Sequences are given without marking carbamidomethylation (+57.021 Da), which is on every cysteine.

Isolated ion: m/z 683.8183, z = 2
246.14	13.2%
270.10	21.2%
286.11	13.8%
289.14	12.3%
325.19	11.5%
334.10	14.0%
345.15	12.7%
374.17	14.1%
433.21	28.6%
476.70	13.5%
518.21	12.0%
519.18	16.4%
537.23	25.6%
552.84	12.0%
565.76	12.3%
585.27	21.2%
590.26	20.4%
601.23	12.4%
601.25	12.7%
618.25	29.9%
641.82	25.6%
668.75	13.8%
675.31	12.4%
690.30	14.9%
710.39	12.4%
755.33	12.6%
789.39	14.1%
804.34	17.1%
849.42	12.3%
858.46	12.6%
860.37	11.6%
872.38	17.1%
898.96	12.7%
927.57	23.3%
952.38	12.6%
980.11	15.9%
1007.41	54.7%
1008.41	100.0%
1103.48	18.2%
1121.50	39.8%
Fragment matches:
519.18	b5
618.25	b6
1008.41	b10
1121.50	b11
601.23	b6-NH3
1103.48	b11-H2O
590.26	a6
675.31	precursor-NH3++
433.21	internal VADF
Top hit: DAM(ox)GQVADFGLIGG
Estimated confidence: very likely, 90%
Formula: C58H91N15O21S
Error: -1.0 ppm
Matched intensity: 35%
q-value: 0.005
Protein's organism: Caulobacter vibrioides
Neutral mass: 1365.622 Da

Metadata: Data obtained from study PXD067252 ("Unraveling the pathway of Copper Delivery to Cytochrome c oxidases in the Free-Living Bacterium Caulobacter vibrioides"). Species of origin: Caulobacter vibrioides NA1000. Conditions of this sample: strain: NA1000; material: whole cells. Proteins were cut into peptides with trypsin. Measured on timsTOF Pro.